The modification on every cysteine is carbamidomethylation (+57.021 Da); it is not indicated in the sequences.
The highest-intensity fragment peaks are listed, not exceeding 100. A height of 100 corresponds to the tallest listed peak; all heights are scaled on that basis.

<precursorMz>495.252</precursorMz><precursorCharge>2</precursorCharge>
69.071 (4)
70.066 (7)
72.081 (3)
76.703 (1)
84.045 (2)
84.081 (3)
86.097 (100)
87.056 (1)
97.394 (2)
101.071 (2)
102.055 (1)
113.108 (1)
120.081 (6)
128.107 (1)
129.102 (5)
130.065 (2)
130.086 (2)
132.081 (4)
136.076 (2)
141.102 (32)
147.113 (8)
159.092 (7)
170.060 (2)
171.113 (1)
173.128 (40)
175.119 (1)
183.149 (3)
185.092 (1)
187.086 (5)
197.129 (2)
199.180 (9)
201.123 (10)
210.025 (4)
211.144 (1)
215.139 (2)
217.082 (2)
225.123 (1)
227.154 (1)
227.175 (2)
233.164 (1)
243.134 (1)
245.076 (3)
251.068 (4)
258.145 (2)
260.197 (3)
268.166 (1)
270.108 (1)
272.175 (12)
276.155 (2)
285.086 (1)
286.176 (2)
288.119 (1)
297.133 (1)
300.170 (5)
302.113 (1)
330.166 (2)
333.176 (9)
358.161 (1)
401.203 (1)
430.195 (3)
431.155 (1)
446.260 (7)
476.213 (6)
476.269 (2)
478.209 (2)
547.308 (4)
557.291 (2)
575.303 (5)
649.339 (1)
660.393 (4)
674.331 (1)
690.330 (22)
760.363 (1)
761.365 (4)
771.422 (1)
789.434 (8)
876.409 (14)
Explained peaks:
mz,ion
147.113,y1
276.155,y2
333.176,y3
446.260,y4
575.303,y5
690.330,y6
876.409,y7
300.170,b2
129.102,y1-18
130.086,y1-17
258.145,y2-18
557.291,y5-18
430.195,y7-17^2
272.175,a2
171.113,LG internal
215.139,EL-28 internal
217.082,DE-28 internal
225.123,EL-18 internal
243.134,EL internal
245.076,DE internal
302.113,WD internal
358.161,DEL internal
431.155,WDE internal
84.045,immonium E-18
84.081,immonium K-17
86.097,immonium L/I
102.055,immonium E
159.092,immonium W
Top candidate: IWDELGEK
Estimated confidence: very high, 99%
Elemental formula: C45H68N10O15
Theoretical neutral mass: 988.4866 Da
Bond coverage: 7 of 7
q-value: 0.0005
Protein match: Protein disulfide-isomerase (PLOB_00012322, A0ABN8QYD3)
Residues: 408-415
Protein's organism: Porites lobata
Measured neutral mass: 988.489 Da
Residues the ladder does not order: none

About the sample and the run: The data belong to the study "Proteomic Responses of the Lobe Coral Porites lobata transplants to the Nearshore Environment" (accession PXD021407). The sample material stems from Porites lobata. Conditions of this sample: material: coral fragment; extract: host S9 post-mitochondrial protein fraction, tryptic digest. Proteolysis: trypsin. Note that the data were acquired on Q Exactive with HCD fragmentation.